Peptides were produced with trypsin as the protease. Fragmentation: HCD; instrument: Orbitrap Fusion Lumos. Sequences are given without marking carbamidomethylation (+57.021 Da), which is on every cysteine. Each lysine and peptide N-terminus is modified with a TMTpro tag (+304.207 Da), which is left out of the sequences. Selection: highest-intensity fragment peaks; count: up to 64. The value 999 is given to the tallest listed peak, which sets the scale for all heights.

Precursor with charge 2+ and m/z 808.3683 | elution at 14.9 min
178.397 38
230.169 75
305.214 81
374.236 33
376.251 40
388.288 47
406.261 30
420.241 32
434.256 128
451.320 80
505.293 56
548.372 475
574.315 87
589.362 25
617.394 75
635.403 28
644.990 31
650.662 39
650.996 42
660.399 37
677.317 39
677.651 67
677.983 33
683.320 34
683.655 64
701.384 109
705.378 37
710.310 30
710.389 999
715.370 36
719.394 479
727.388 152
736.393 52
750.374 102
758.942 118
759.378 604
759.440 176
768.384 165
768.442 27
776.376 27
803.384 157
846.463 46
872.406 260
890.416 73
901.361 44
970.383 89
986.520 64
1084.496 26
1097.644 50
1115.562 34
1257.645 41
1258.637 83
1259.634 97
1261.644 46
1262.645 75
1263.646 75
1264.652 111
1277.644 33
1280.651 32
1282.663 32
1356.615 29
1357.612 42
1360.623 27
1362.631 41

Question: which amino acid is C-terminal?
K, that is, lysine.

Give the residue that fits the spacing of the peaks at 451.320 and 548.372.
Gap 97.052: proline (P), residue mass 97.053.

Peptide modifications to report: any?
Modified: yes (phosphorylation on S3 and phosphorylation on S7).

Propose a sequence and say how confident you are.
EAS(+79.97)GGDS(+79.97)PK
Estimated probability: 0.99

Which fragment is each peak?
451.320 (y1 +K) | 548.372 (y2 +P) | 715.370 (y3 +S(+79.97)) | 434.256 (b1 +E) | 505.293 (b2 +A) | 901.361 (b6) | 617.394 (y3-H3PO4) | 846.463 (y6-H3PO4) | 1084.496 (y8-H3PO4) | 574.315 (b3-H3PO4) | 803.384 (b6-H3PO4) | 970.383 (b7-H3PO4) | 406.261 (a1) | 759.378 (parent-H3PO4^2) | 305.214 (cleaved tag)

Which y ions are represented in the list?
y1, y2 and y3.

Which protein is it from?
Forkhead box protein K2 (FOXK2, Q01167), residues 246 to 254.

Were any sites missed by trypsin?
No, none.

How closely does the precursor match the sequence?
We calculate m/z 808.3667, so the error is +2.0 ppm.